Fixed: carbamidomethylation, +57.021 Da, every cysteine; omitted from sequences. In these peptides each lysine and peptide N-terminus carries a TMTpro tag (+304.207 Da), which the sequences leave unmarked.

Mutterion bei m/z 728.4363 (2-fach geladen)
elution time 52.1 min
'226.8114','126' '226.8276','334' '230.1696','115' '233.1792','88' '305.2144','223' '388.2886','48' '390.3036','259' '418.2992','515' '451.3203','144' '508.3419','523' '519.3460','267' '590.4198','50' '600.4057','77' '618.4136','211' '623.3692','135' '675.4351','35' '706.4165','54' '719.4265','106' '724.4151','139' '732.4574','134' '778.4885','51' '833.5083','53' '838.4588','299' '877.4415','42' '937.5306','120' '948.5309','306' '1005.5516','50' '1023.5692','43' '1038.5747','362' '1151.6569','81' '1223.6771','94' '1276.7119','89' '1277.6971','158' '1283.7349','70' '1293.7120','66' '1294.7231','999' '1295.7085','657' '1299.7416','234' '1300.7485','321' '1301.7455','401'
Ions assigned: 451.3203 y1, 508.3419 y2, 623.3692 y3, 724.4151 y4, 838.4588 y5, 937.5306 y6, 1038.5747 y7, 418.2992 b1, 519.3460 b2, 618.4136 b3, 732.4574 b4, 833.5083 b5, 948.5309 b6, 1005.5516 b7, 600.4057 b3-18, 390.3036 a1, 590.4198 a3, 719.4265 precursor-18(2+), 305.2144 cleaved tag
Peptide matches:
* ITVNTDGK - confident
Monoisotopic mass: 1454.8590 Da
Precursor error: -0.6 ppm
Backbone bonds with an ion: 7 of 7
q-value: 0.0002
Protein match: Aminopeptidase N (pepN, Q6MK88)
Residues: 502-509

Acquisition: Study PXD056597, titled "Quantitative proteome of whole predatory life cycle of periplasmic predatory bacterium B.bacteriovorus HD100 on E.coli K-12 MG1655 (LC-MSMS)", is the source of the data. The sample analysed here came from Bdellovibrio bacteriovorus HD100. Digestion: trypsin. These spectra were measured on Orbitrap Fusion Lumos.